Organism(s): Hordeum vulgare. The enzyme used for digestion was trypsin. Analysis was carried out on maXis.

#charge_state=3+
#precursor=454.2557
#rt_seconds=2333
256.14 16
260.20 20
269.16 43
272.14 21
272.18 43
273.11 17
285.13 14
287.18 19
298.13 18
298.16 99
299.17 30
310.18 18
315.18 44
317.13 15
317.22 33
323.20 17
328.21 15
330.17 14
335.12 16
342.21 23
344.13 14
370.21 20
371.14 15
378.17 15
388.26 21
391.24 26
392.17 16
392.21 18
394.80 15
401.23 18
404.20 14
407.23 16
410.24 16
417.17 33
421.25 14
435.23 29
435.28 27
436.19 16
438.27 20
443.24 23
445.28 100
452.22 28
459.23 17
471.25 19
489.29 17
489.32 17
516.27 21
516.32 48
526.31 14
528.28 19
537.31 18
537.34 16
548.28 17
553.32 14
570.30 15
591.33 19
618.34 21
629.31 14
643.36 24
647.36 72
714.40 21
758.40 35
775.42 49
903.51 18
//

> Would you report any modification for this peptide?
No modification to report.

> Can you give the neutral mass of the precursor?
It comes to 1359.745 Da, via (m/z − 1.00728) × 3.

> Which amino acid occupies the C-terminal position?
The residue is lysine (K).

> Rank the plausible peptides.
  ASIWKQMAGAGIK (0.99)

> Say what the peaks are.
260.20 -> y2 | 317.22 -> y3 | 388.26 -> y4 | 445.28 -> y5 | 516.32 -> y6 | 647.36 -> y7 | 714.40 -> b6 | 758.40 -> y8-NH3 | 775.42 -> y8 | 903.51 -> y9

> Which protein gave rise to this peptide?
5-methyltetrahydropteroyltriglutamate--homocysteine S-methyltransferase (LOC123397666, A0A8I6XN02), residues 43 to 55.